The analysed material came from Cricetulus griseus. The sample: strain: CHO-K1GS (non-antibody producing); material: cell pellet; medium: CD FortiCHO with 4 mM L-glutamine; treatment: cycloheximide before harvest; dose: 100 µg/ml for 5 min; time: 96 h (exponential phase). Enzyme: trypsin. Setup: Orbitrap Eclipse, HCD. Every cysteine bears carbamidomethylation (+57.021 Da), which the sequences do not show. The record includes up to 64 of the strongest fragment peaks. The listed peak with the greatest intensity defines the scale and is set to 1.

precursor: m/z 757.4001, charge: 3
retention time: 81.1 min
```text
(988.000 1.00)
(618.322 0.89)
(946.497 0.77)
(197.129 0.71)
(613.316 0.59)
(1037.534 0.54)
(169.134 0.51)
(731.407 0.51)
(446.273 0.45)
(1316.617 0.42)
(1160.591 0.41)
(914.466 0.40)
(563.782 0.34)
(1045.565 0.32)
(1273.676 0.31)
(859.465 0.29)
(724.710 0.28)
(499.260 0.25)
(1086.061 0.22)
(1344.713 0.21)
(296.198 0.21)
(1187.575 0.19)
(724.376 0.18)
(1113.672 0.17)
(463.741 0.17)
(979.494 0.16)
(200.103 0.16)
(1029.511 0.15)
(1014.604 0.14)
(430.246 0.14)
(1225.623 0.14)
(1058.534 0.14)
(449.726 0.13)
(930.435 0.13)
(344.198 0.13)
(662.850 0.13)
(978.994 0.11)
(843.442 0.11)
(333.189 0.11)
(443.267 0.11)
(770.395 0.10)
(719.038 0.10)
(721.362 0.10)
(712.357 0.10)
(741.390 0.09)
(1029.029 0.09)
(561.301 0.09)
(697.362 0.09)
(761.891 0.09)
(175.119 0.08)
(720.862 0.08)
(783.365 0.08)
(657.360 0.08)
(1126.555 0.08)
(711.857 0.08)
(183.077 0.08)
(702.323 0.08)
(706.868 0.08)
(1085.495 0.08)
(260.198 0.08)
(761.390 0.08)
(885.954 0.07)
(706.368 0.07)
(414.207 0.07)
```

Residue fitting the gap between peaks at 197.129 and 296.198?
The observed gap, 99.069, agrees with the residue mass of valine (V), 99.068.

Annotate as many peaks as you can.
175.119 y1 +R
333.189 y3 +GT
446.273 y4 +L
561.301 y5 +D
618.322 y6 +G
731.407 y7 +L
859.465 y8 +Q
946.497 y9 +S
1045.565 y10 +V
1160.591 y11 +D
1273.676 y12 +L
1344.713 y13 +A
741.390 y14(2+) +H
885.954 y17(2+) +TST
914.466 y18(2+) +G
988.000 y19(2+) +F
1037.534 y20(2+) +V
1086.061 y21(2+) +P
724.376 y21(3+)
197.129 b2 +VP
296.198 b3 +V
443.267 b4 +F
463.741 b9(2+)
499.260 b10(2+) +A
1225.623 b12 +LD
613.316 b12(2+)
662.850 b13(2+) +V
706.368 b14(2+) +S
770.395 b15(2+) +Q
978.994 y19-H2O(2+)
1029.029 y20-NH3(2+)
979.494 b10-H2O
697.362 b14-H2O(2+)
761.390 b15-H2O(2+)
169.134 a2
344.198 internal PVF
706.868 b14(2+) isotope
724.710 y21(3+) isotope
761.891 b15-H2O(2+) isotope

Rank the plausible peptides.
#1 VPVFGTSTHALDVSQLGDLGTR (0.99)
Probably mixed in: AQEENTWFSYLK [z=2] - b2 200.103, y2 260.198, y5 657.360, y6 843.442, y8 1058.534, y9 1187.575, y10 1316.617